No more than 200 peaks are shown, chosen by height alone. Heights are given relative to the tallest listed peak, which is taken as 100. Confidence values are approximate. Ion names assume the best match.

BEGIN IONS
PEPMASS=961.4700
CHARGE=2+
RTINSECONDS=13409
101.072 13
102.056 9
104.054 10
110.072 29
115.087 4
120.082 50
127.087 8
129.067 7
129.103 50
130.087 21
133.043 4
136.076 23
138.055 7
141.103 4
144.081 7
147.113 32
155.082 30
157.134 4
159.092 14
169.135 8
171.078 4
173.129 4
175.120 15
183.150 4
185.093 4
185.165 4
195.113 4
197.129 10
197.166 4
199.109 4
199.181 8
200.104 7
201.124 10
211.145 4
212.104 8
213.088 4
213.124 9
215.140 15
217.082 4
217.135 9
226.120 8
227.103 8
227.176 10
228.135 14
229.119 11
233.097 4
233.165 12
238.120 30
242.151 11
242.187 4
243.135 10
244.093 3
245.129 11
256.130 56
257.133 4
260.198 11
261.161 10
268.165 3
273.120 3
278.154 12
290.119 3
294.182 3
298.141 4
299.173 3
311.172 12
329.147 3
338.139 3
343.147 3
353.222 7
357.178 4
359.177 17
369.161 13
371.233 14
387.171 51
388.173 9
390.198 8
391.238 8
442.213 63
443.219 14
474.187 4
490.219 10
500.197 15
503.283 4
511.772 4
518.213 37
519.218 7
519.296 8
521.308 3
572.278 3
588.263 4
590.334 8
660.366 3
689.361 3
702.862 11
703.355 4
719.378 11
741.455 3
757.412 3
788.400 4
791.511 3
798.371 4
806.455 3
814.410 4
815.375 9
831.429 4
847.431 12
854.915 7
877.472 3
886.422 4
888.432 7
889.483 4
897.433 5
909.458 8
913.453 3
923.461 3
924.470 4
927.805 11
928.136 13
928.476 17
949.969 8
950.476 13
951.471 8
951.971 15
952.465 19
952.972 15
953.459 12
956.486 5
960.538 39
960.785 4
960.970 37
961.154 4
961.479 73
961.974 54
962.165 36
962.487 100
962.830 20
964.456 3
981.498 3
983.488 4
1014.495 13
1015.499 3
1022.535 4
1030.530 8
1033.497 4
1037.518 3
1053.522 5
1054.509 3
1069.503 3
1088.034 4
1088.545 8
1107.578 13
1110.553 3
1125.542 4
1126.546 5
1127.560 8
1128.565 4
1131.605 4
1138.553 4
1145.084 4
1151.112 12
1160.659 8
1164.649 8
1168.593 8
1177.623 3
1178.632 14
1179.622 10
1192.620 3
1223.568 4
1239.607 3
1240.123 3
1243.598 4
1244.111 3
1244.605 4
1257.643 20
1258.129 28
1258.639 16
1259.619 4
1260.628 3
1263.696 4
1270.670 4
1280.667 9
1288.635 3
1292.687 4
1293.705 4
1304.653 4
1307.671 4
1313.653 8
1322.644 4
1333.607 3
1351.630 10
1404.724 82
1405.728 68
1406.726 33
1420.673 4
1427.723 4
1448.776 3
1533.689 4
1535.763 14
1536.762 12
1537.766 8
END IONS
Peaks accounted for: y1 = 147.113, y2 = 278.154, y3 = 391.238, y4 = 519.296, y5 = 590.334, y6 = 719.378, y7 = 847.431, y10 = 1178.632, y11 = 1307.671, y12 = 1404.724, y12 2+ = 702.862, y13 = 1535.763, b2 = 155.082, b3 = 256.130, b4 = 387.171, b5 = 518.213, y1-H2O = 129.103, y1-NH3 = 130.087, b3-H2O = 238.120, b4-H2O = 369.161, b5-H2O = 500.197, a2 = 127.087, a3 = 228.135, a4 = 359.177, a5 = 490.219, internal-PE-CO = 199.109, internal-AQ = 200.104, internal-PE = 227.103, internal-TM = 233.097, internal-FL-CO = 233.165, internal-LQ = 242.151, internal-FL = 261.161, internal-GTM = 290.119, internal-PEA = 298.141, internal-QEA = 329.147, Imm-Q = 101.072, Imm-E = 102.056, Imm-M = 104.054, Imm-F = 120.082, b3 isotope = 257.133, b4 isotope = 388.173, b5 isotope = 519.218, y12 isotope = 1405.728, y12 2nd isotope = 1406.726, y13 isotope = 1536.762, y13 2nd isotope = 1537.766
First choice: PGTMMPEAFLQEAQIMK
Estimated confidence: very high, 99%
Next best: none found
PTMs: none
Molecular formula: C84H136N20O25S3
Matched intensity: 38%
Bond coverage: 13 of 16
Source protein: Tyrosine-protein kinase Yes (YES1, P07947)
Neutral mass: 1920.925 Da
Order not shown by the fragments: P1-G2, A8-L10

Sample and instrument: In terms of species, the sample is from Homo sapiens. Recorded for this sample: material: cells; extract: HLA class I bound peptides (immunoprecipitation); fraction: SCX fraction 2. Fragmentation by HCD.